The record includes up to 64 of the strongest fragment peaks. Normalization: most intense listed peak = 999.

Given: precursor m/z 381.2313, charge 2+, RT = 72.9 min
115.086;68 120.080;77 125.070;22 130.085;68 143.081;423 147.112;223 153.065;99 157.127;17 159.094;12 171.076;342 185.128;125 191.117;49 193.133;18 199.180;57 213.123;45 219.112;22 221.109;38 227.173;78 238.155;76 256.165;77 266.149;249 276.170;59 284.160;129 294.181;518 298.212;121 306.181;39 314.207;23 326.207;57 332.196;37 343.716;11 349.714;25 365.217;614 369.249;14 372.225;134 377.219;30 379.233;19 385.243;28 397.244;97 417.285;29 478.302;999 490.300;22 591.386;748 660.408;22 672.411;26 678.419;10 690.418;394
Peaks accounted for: nothing assigned
Likeliest peptide: not identified
Observed mass: 760.448 Da

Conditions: For digestion, trypsin was used. The data come from LTQ Orbitrap Elite.